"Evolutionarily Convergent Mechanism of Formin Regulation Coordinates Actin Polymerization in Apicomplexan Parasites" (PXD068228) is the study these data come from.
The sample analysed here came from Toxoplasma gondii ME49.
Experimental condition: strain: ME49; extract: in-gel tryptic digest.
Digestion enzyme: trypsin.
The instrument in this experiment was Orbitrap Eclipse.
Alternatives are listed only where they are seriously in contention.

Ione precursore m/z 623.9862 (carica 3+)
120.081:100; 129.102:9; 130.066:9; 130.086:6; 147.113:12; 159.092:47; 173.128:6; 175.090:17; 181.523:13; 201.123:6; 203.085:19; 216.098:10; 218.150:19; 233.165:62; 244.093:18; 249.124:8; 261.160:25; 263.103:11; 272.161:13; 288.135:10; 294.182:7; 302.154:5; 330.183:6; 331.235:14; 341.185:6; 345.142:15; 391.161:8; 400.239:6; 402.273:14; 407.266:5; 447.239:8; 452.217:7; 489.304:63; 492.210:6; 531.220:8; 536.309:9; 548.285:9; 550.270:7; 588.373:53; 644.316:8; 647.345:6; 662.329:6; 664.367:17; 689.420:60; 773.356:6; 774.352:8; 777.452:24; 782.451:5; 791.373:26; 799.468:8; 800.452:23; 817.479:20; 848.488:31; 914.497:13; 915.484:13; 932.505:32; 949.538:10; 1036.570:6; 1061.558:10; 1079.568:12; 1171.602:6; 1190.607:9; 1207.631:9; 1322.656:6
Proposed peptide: FLWTNEFDQTVSALAK
Probability: 0.99
Monoisotopic mass: 1868.9309 Da; Error: +3.2 ppm; Explained intensity: 77%; Bond coverage: 14 of 15; Protein: Inner membrane complex protein IMC2A (IMC2A, S8G6H2); Taxon: Toxoplasma gondii; Neutral mass: 1868.937 Da
Peak identities: {"120.081": "immonium F", "129.102": "y1-H2O", "130.086": "y1-NH3", "147.113": "y1", "159.092": "immonium W", "201.123": "y2-NH3", "216.098": "internal-TN", "218.150": "y2", "233.165": "a2", "244.093": "internal-NE", "261.160": "b2", "263.103": "internal-FD", "272.161": "internal-SAL", "288.135": "internal-WT", "331.235": "y3", "345.142": "internal-TNE", "391.161": "internal-NEF", "400.239": "y8-H2O 2+", "402.273": "y4", "447.239": "b3", "489.304": "y5", "492.210": "internal-TNEF", "531.220": "internal-WTNE", "548.285": "b4", "588.373": "y6", "644.316": "b5-H2O", "662.329": "b5", "689.420": "y7", "773.356": "b6-H2O", "774.352": "b6-NH3", "791.373": "b6", "799.468": "y8-H2O", "800.452": "y8-NH3", "817.479": "y8", "914.497": "y9-H2O", "915.484": "y9-NH3", "932.505": "y9", "1061.558": "y10-H2O", "1079.568": "y10", "1190.607": "y11-H2O", "1322.656": "y12"}